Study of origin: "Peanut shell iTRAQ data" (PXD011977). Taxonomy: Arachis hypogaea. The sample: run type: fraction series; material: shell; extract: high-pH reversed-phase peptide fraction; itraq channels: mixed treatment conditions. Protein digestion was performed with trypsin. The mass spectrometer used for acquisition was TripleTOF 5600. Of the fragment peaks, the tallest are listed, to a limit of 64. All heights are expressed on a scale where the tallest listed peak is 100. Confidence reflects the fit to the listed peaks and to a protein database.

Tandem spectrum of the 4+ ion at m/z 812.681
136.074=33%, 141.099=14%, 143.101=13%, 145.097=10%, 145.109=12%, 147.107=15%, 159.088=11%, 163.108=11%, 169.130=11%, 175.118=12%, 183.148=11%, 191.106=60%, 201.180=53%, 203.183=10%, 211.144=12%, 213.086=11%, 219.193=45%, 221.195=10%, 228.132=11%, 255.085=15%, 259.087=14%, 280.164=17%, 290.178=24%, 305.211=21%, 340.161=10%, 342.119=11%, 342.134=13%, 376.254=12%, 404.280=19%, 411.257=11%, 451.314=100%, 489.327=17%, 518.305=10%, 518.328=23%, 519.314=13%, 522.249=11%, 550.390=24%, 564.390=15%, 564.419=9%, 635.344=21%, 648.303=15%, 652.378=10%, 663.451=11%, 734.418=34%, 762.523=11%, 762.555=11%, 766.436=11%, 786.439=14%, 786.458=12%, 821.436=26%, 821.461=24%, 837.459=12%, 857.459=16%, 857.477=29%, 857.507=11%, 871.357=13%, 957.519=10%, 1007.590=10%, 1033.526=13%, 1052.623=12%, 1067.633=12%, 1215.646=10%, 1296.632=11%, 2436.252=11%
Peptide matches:
* [iTRAQ8plex]-VNPGNAPLVVGQLLDDEC[Carbamidomethyl]PEDFIK[iTRAQ8plex] - good, 90%
Formula: C130[13C]14H231N35[15N]2O45S | Calculated monoisotopic mass: 3246.7056 Da | Backbone bonds with an ion: 6 of 23 | Neutral mass: 3246.695 Da | Stretches of unproven order: P3-N5, P7-L8, V9-I23
Fragment ions: 305.211 is intact tag | 404.280 is b1 | 451.314 is y1 | 518.328 is b2 | 786.439 is b5 | 857.477 is b6 | 1067.633 is b8